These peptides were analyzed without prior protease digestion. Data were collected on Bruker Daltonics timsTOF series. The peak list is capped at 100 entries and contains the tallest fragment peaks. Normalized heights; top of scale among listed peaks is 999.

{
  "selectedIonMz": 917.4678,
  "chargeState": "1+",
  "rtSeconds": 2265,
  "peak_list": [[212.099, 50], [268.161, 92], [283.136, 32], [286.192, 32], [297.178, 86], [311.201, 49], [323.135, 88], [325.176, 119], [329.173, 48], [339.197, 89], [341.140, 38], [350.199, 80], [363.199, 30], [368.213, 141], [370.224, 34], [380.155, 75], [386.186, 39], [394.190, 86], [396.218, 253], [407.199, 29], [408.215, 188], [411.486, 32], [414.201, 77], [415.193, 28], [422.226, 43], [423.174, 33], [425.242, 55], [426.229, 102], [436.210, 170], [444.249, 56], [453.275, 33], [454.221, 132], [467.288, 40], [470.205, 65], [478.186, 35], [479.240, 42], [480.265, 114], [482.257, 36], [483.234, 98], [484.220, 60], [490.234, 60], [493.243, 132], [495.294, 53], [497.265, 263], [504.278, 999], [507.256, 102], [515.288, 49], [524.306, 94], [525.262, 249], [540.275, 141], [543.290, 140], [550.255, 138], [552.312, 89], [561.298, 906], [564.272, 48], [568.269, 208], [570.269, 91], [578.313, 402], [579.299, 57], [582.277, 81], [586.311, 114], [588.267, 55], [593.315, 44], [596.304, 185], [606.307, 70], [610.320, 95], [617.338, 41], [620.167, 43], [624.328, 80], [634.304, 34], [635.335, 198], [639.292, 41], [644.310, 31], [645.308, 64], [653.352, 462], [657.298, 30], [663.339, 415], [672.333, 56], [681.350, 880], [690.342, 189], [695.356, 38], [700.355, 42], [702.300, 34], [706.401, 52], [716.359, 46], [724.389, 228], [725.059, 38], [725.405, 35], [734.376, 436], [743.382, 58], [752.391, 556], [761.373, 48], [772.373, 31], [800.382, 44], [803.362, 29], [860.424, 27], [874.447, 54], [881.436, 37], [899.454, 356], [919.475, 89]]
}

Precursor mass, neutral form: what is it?
916.461 Da. Working: subtract the proton mass 1.00728 from the m/z, then multiply by 1.

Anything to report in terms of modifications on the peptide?
Negative.

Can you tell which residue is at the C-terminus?
Phenylalanine, F.

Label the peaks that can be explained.
212.099 internal GPG; 268.161 internal PGL; 339.197 internal PGLA; 341.140 internal EGPG; 350.199 y3; 414.201 b5; 493.243 b6-H2O; 504.278 y5; 540.275 a7; 550.255 b7-H2O; 561.298 y6; 568.269 b7; 653.352 a8; 663.339 b8-H2O; 672.333 y7-H2O; 681.350 b8; 690.342 y7; 724.389 a9; 734.376 b9-H2O; 743.382 y8-H2O; 752.391 b9; 761.373 y8; 860.424 y9; 899.454 precursor-H2O

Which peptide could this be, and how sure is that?
GVAEGPGLAF
Confidence: 0.99
Alternative assignments: nothing close

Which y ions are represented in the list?
y3, y5, y6, y7, y8 and y9.

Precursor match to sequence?
The calculated value is m/z 917.4727, and the resulting error is -5.4 ppm.